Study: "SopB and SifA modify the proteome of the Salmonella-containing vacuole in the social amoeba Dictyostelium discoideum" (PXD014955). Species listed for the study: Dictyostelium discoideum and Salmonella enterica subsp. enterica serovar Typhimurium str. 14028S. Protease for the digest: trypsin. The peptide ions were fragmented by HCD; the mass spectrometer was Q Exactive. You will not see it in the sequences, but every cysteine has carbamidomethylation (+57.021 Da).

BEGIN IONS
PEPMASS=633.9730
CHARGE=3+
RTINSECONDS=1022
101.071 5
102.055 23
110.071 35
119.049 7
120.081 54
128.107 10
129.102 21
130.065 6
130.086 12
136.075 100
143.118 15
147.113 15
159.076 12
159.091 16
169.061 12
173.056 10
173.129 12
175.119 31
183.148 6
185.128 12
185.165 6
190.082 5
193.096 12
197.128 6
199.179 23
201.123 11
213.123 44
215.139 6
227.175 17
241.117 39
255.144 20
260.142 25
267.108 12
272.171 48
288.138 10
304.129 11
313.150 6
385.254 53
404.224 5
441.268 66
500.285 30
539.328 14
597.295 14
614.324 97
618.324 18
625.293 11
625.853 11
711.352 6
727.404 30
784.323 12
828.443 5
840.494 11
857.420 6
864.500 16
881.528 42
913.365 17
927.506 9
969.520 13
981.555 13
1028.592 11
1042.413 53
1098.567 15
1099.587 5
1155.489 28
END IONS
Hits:
  EGYDSLHEELLNDLPR, very strong
Modifications: none
Theoretical neutral mass: 1898.9010 Da
Intensity explained: 57%
Bond coverage: 11 of 15
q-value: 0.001
Organism: Dictyostelium discoideum
Neutral mass: 1898.897 Da
Labelled peaks:
- 175.119: y1
- 272.171: y2
- 385.254: y3
- 500.285: y4
- 614.324: y5
- 727.404: y6
- 840.494: y7
- 969.520: y8
- 1098.567: y9
- 618.324: y10^2
- 857.420: y14^2
- 255.144: y2-17
- 597.295: y5-17
- 169.061: b2-18
- 784.323: b7-18
- 913.365: b8-18
- 1042.413: b9-18
- 1155.489: b10-18
- 102.055: a1
- 159.076: a2
- 173.129: int(SL-28)
- 199.179: int(LL-28)
- 201.123: int(SL)
- 227.175: int(LL)
- 267.108: int(HE)
- 110.071: imm(H)
- 136.075: imm(Y)